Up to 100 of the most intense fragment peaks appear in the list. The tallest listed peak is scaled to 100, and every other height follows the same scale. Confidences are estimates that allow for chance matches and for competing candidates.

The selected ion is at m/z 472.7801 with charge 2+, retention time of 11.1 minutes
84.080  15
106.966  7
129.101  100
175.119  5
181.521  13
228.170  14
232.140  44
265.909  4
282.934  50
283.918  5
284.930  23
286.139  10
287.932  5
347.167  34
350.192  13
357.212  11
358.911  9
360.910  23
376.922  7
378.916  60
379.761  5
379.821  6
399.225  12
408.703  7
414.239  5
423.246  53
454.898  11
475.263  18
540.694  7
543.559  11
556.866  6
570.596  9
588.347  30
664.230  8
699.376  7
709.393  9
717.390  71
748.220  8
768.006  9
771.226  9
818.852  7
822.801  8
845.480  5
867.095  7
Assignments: 175.119: y_1 +R, 232.140: y_2 +G, 347.167: y_3 +N[Deamidated], 475.263: y_4 +K, 588.347: y_5 +I, 717.390: y_6 +E, 845.480: y_7 +K, 423.246: y_7++, 228.170: b_2 +VK, 357.212: b_3 +E, 699.376: y_6-H2O, 350.192: y_6-H2O++, 414.239: y_7-H2O++, 84.080: immonium K-NH3
Proposed peptide: VKEIKN[Deamidated]GR - 0.60 or VKELKN[Deamidated]GR - 0.40
Mass alone cannot separate the I and L versions.
Neutral mass: 943.546 Da

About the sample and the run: Source organism: Lathyrus oleraceus. Experimental condition: material: chloroplast membrane fraction; extract: sucrose gradient membrane fraction, in-gel tryptic digest. The peptides result from digestion with trypsin. Run on Orbitrap Eclipse.